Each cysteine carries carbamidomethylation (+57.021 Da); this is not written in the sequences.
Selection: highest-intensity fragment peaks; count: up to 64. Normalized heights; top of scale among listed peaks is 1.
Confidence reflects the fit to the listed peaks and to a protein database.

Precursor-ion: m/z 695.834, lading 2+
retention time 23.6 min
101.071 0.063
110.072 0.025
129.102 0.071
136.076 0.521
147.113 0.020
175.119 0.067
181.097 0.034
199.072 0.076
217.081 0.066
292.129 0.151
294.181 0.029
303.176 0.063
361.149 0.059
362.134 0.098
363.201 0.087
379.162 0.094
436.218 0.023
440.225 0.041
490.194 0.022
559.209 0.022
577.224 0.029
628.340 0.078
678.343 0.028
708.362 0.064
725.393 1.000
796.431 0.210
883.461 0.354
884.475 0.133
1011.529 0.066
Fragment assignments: y(1) (175.12), y(3) (303.18), y(6) (628.34), y(7) (725.39), y(7)^2 (363.20), y(8) (796.43), y(9) (883.46), y(10) (1011.53), b(2) (217.08), y(7)-17 (708.36), b(2)-18 (199.07), b(3)-18 (362.13), b(4)-18 (490.19), b(5)-18 (577.22), internal YQ (292.13), internal PPV (294.18), internal SYQ-18 (361.15), internal SYQ (379.16), imm. Q (101.07), imm. Y (136.08)
Ranked matches:
* ESYQSAPPVEAGR | almost certain, 99%
Modifications: none
Molecular formula: C59H91N17O22
Monoisotopic mass: 1389.6525 Da
Explained intensity: 89%
Bonds covered: 8 of 12
Taxon: Myxococcus xanthus
Order not shown by the fragments: E1-S2, P8-E10, A11-G12

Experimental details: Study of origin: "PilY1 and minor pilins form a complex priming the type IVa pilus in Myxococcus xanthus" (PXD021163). The material is from Myxococcus xanthus DK 1622. Experimental condition: strain: DK1622 derivative. The protease here was trypsin. Acquired on Q Exactive.